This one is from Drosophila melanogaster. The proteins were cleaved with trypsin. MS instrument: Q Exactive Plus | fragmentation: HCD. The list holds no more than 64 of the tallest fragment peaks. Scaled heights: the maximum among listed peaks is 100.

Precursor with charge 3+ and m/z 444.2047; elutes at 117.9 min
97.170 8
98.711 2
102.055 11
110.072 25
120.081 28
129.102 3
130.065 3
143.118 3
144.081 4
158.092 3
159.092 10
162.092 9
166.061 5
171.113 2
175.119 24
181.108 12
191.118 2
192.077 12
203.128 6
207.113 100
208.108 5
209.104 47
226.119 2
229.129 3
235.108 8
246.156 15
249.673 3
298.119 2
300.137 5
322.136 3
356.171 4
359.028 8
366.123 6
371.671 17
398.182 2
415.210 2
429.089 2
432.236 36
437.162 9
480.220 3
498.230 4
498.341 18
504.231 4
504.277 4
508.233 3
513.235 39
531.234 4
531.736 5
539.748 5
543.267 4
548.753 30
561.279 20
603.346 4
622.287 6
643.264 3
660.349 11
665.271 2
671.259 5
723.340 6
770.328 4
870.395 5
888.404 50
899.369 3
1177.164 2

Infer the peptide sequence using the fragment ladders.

Charge 3+ and m/z 444.2047 put the neutral mass of the precursor at 1329.592 Da.

y ions, from the C-terminus, starting at water plus a proton (19.018):
y1 175.119: +156.101 = R
y2 246.156: +71.037 = A
y3 432.236: +186.080 = W
y4 561.279: +129.043 = E
y5 660.349: +99.070 = V
y6 888.404: +228.055 = C(+125.05)
Last y ion to whole peptide (MH+): 442.20 = a stretch that the mass alone does not identify

Starting from a proton (1.007), the b series reads from the N-terminus:
b2 235.108: +234.101 = a mass that would fit A + Y, or F + S, or H + P
b ion 671.259: +436.151 = a stretch that the mass alone does not identify
b ion 770.328: +99.069 = V
b ion 899.369: +129.041 = E
Between the last b ion and the whole peptide (MH+ - H2O): 413.22 = a stretch that the mass alone does not identify

Between the cleavages of b 235.108 and y 888.404, by the precursor mass: 208.09 = a mass that would fit A + H

These singly charged ions give only part of the sequence: <234.101><208.09>C(nem)VEWAR.

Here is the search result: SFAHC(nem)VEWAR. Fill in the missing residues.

SF accounts for the 234.101 gap (calc. 234.100).
AH accounts for the 208.09 gap (calc. 208.096).
The whole peptide comes to 1329.592 Da, against 1329.592 measured.

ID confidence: confident, 99%
Fragment annotation:
* 102.055 = imm(E)
* 110.072 = imm(H)
* 120.081 = imm(F)
* 158.092 = y_1-NH3+
* 159.092 = imm(W)
* 175.119 = y_1+
* 181.108 = internal AH-CO
* 207.113 = a_2+
* 208.108 = y_3-NH3++
* 209.104 = internal AH
* 229.129 = y_2-NH3+
* 235.108 = b_2+
* 246.156 = y_2+
* 356.171 = internal FAH
* 366.123 = internal HC(nem)
* 415.210 = y_3-NH3+
* 432.236 = y_3+
* 437.162 = internal AHC(nem)
* 504.231 = y_7-H2O++
* 513.235 = y_7++
* 539.748 = y_8-H2O++
* 543.267 = y_4-H2O+
* 548.753 = y_8++
* 561.279 = y_4+
* 622.287 = y_9++
* 643.264 = a_5+
* 660.349 = y_5+
* 671.259 = b_5+
* 770.328 = b_6+
* 870.395 = y_6-H2O+
* 888.404 = y_6+
* 899.369 = b_7+